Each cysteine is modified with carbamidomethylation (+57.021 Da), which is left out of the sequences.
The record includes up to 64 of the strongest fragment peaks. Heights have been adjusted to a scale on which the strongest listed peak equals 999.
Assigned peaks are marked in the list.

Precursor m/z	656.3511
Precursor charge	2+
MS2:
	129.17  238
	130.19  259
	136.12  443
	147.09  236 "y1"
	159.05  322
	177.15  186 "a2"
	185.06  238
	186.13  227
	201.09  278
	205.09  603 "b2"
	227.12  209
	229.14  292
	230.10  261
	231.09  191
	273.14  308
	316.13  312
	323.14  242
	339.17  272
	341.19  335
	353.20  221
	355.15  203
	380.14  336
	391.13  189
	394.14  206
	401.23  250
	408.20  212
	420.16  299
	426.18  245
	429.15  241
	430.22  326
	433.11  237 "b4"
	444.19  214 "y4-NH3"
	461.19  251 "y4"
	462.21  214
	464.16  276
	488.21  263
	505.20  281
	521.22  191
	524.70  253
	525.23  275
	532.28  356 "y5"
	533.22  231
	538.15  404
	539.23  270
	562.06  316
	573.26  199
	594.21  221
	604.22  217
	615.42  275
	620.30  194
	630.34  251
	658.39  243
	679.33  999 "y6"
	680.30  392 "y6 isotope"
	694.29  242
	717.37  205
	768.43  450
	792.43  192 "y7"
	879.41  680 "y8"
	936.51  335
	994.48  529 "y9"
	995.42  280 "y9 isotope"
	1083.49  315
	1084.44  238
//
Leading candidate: FGLDSIFANSIK, probability 99%
Modifications: none | Bonds covered: 8 of 11 | Protein: Dynamin N-terminal domain-containing protein (Tery_4018, Q10XI8) | Species: Trichodesmium erythraeum | Order not shown by the fragments: F1-G2, N9-I11

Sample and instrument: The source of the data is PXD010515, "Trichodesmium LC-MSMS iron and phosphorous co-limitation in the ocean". Source species: Trichodesmium erythraeum IMS101. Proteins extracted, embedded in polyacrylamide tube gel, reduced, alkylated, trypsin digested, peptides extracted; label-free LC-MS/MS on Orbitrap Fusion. Recorded for this sample: strain: IMS101. For digestion, trypsin was used. The instrument in this experiment was Orbitrap Fusion. Low-resolution MS/MS; allow 0.5 m/z on fragment masses.